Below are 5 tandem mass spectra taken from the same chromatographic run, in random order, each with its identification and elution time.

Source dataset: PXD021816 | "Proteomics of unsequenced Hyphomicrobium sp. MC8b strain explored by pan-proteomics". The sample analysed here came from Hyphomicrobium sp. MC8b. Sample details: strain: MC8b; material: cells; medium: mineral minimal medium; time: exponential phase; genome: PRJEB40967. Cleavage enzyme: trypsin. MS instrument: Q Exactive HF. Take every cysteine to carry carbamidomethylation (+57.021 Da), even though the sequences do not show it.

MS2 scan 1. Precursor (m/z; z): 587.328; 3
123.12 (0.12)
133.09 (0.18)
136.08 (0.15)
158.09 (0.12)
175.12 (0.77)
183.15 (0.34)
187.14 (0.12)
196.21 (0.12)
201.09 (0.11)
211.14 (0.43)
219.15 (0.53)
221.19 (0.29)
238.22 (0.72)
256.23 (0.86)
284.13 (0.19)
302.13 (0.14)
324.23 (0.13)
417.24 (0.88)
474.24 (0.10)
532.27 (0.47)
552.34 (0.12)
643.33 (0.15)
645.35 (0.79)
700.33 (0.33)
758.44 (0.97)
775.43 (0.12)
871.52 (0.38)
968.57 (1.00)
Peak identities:
158.09 y1-17
175.12 y1
183.15 internal PL-28
201.09 internal AE
211.14 internal PL
219.15 a2
302.13 internal AET
324.23 internal PLI
417.24 y3
532.27 y4
552.34 internal PLILD
643.33 b6-18
645.35 y5
758.44 y6
871.52 y7
968.57 y8
Matches:
* FVAETLMPLILDLER [very strong]
Eluted at 89.5 min

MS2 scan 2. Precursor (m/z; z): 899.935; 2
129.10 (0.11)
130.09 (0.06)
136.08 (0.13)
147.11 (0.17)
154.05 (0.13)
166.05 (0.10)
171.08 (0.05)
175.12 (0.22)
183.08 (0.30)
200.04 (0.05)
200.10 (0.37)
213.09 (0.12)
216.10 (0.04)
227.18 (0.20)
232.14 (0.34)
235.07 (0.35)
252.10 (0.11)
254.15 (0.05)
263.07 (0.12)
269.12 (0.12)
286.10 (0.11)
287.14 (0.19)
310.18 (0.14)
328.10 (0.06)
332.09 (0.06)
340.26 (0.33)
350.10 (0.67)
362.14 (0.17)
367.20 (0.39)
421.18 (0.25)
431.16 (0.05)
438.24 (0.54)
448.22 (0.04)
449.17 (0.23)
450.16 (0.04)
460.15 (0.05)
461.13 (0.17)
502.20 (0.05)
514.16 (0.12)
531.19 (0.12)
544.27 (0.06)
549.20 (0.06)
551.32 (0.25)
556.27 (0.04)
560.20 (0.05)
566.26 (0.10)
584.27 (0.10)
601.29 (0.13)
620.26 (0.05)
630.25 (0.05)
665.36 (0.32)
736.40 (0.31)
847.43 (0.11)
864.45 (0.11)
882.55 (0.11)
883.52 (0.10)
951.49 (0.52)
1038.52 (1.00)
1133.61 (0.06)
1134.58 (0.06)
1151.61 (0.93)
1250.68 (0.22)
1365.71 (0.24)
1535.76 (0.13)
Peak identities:
129.10 y1-18
130.09 y1-17
136.08 imm. Y
147.11 y1
183.08 b2-17
200.10 b2
216.10 internal QS
235.07 internal SM[Oxidation]
263.07 internal M[Oxidation]D
269.12 b3-18
287.14 b3
310.18 y2
332.09 internal SM[Oxidation]D-18
350.10 internal SM[Oxidation]D
362.14 internal M[Oxidation]DV
367.20 y3
438.24 y4
449.17 internal SM[Oxidation]DV
531.19 b5-18
549.20 b5
551.32 y5
584.27 b6-64
630.25 b6-18
665.36 y6
736.40 y7
847.43 y8-17
864.45 y8
951.49 y9
1038.52 y10
1134.58 y11-17
1151.61 y11
1250.68 y12
1365.71 y13
1535.76 y15-64
Matches:
* AQSM[Oxidation]DVLSSQANLAGYK [very strong]
Eluted at 49.6 min

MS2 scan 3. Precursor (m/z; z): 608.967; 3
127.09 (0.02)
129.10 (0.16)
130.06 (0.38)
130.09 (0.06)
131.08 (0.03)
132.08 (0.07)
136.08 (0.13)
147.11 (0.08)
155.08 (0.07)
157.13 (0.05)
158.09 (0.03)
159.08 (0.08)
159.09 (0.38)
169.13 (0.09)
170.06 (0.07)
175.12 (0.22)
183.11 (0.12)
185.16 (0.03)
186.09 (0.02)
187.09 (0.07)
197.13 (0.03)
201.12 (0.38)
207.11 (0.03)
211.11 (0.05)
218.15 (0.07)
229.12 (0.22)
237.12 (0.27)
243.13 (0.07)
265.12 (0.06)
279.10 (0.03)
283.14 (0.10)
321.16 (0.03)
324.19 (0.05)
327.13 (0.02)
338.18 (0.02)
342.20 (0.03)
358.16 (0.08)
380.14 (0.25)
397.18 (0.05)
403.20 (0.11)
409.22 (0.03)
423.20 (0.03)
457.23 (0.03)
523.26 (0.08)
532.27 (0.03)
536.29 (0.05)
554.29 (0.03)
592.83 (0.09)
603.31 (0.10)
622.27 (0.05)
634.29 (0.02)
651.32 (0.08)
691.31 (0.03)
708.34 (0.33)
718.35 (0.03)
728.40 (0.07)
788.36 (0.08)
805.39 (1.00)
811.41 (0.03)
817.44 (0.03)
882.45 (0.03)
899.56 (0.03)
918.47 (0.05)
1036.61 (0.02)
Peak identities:
127.09 internal PG-28
136.08 imm. Y
155.08 internal PG
158.09 y1-17
159.09 imm. W
175.12 y1
186.09 internal GQ
201.12 internal DI-28
229.12 internal DI
237.12 a2
243.13 internal IE
265.12 b2
279.10 internal YD
283.14 internal PGQ
321.16 y2-17
324.19 internal IEV-18
338.18 y2
342.20 internal IEV
358.16 internal DIE
380.14 b3
397.18 internal PGQN
403.20 y7(2+)
409.22 y3
457.23 internal DIEV
523.26 y4
622.27 b5
634.29 y5-17
651.32 y5
691.31 y6-17
708.34 y6
788.36 y7-17
805.39 y7
918.47 y8
Matches:
* TYDIEVWLPGQNAYR [very strong]
Eluted at 80.7 min

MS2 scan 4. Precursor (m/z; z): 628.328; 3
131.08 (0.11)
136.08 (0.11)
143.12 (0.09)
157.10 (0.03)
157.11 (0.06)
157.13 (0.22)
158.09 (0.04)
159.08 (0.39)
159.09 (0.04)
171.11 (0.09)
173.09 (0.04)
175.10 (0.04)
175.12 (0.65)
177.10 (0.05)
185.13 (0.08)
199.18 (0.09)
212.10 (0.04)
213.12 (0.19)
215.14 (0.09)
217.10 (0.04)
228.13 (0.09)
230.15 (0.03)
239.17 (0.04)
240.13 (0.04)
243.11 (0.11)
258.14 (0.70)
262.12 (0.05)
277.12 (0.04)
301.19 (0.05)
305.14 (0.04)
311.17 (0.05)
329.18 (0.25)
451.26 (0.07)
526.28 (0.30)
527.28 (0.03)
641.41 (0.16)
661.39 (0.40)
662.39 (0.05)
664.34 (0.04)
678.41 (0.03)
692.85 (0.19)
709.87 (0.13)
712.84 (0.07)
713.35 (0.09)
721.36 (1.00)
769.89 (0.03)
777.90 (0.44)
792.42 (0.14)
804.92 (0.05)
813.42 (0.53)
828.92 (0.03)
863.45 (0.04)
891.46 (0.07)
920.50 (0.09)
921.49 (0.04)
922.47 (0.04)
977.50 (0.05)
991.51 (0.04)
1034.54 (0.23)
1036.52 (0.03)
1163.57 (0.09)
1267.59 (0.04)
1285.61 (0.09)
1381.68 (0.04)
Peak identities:
131.08 a2
143.12 internal VA-28
157.10 internal GV
157.11 y1-18
157.13 internal AI-28
158.09 y1-17
159.08 b2
171.11 internal VA
175.12 y1
185.13 internal AI
228.13 internal GVA
230.15 a3
240.13 b3-18
243.11 internal GGQ
258.14 b3
262.12 internal GGF
277.12 internal FE
301.19 a4
311.17 b4-18
329.18 b4
451.26 y3-17
526.28 y9(2+)
661.39 y5-17
664.34 y11(2+)
678.41 y5
692.85 y12(2+)
712.84 y13-17(2+)
721.36 y13(2+)
777.90 y14(2+)
792.42 y6-17
813.42 y15(2+)
891.46 y17(2+)
977.50 y8-17
1034.54 y9-17
1163.57 y10-17
Matches:
* TGVAIGGFEGGQMPLHRR [very strong]
Eluted at 43.6 min

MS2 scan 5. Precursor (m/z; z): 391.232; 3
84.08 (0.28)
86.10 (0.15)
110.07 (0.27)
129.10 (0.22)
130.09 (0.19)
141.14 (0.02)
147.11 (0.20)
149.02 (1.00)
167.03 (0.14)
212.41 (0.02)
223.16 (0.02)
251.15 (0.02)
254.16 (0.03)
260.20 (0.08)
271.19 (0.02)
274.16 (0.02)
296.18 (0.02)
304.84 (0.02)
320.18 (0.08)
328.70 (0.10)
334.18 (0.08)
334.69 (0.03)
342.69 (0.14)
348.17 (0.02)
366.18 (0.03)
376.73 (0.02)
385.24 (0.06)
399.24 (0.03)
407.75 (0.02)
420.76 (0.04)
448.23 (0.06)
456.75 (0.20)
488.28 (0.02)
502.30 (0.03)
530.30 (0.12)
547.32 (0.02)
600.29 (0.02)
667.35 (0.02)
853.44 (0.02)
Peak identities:
84.08 imm. K-17
86.10 imm. L/I
110.07 imm. H
129.10 y1-18
130.09 y1-17
147.11 y1
223.16 internal HI-28
251.15 internal HI
254.16 internal RP
260.20 y2
274.16 b4(2+)
296.18 b2-17
334.18 b5-17(2+)
342.69 b5(2+)
366.18 internal HID
399.24 b6(2+)
448.23 b7-17(2+)
456.75 b7(2+)
530.30 b4-17
547.32 b4
600.29 internal PHHID
667.35 b5-17
Matches:
* RRPHHIDLK [very strong]
Eluted at 5.9 min